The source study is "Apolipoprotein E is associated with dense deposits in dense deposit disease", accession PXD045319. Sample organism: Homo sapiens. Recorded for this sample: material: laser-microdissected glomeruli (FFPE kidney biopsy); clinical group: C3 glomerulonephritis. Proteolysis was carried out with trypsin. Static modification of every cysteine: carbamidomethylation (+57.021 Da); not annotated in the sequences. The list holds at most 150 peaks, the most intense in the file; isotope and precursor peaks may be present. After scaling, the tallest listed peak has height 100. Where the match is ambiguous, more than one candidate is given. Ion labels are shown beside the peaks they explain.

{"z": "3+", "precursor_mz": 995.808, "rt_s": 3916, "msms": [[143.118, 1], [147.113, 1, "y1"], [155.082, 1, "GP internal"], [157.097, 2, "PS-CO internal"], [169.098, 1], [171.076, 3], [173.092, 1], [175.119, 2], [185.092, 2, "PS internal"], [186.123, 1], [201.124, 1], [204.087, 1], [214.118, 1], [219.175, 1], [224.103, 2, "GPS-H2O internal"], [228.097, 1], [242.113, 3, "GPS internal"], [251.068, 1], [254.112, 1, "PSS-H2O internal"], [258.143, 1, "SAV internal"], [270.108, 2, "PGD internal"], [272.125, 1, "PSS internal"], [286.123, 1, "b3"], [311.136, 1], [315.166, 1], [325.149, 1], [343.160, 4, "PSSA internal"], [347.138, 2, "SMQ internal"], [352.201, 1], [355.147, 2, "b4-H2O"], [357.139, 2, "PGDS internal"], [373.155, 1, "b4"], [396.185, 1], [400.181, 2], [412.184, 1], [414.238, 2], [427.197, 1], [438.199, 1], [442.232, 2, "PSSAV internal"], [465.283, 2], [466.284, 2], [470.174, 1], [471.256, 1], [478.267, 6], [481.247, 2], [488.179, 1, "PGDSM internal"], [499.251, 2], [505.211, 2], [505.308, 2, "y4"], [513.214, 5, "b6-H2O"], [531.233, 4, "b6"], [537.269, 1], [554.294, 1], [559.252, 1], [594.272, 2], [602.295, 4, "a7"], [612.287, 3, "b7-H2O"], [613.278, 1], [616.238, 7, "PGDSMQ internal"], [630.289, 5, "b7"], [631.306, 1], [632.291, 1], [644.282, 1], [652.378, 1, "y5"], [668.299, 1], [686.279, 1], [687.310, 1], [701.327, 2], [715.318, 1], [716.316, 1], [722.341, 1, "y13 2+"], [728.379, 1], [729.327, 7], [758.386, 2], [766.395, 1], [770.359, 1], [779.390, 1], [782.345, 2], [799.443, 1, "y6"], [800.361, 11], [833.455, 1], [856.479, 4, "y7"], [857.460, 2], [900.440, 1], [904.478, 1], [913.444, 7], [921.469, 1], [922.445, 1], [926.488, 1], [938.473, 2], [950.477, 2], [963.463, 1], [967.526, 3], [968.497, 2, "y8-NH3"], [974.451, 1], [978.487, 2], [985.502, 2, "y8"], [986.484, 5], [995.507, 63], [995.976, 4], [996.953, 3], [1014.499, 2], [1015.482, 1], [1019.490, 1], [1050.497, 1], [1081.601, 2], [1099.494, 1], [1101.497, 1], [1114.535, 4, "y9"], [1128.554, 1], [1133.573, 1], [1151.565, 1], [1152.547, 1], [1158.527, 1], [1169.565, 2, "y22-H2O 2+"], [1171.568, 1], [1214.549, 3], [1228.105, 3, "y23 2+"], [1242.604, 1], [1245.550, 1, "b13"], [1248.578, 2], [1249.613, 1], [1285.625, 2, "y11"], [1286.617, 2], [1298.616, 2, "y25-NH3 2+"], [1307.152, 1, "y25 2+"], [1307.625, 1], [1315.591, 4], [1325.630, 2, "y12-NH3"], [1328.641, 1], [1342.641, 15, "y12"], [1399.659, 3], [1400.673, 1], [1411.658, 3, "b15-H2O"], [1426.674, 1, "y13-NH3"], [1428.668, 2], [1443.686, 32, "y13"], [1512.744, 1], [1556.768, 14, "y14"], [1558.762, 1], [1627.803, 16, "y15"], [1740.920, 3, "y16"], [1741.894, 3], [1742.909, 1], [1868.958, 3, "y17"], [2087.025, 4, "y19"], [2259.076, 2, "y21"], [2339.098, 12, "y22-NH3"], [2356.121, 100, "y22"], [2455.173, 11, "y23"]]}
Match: MGPSSAVPGDSMQLAITGGNEEGFFTTRK (99%)
Mods: none
Monoisotopic mass: 2984.4008 Da
Share of listed intensity explained: 57%
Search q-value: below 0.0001
Protein match: Isoform C of Fibulin-1 (FBLN1, P23142-4)
Measured neutral mass: 2984.402 Da